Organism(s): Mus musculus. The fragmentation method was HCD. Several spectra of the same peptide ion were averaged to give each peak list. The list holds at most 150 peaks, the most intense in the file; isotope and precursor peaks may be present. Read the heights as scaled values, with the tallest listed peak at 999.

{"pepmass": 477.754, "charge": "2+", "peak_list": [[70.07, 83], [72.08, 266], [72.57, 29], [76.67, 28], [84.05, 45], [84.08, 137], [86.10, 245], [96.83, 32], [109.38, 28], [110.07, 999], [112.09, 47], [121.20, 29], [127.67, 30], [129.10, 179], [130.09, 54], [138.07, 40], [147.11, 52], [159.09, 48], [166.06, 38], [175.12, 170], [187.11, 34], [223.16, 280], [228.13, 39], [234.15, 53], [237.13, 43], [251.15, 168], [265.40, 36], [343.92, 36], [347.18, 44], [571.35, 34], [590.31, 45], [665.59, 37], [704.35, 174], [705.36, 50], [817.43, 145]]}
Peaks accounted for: 147.11 y1 +K | 234.15 y2 +S | 590.31 y5 +NEL | 704.35 y6 +N | 817.43 y7 +I | 251.15 b2 +HI | 129.10 y1-H2O | 130.09 y1-NH3 | 347.18 b3-H2O | 223.16 a2 | 228.13 internal IN | 84.05 Imm-E-H2O | 84.08 Imm-K-NH3 | 86.10 Imm-L/I | 110.07 Imm-H | 705.36 y6 iso1
Leading candidate: HINNELSK, probability 99%
Modified residues: none | Calculated monoisotopic mass: 953.4930 Da | Explained intensity: 71% | Protein: EF-hand calcium-binding domain-containing protein 7 (Efcab7, Q8VDY4) | Position in protein: 576-583 | Organism: Mus musculus | Residues whose order the peaks leave open: N4-L6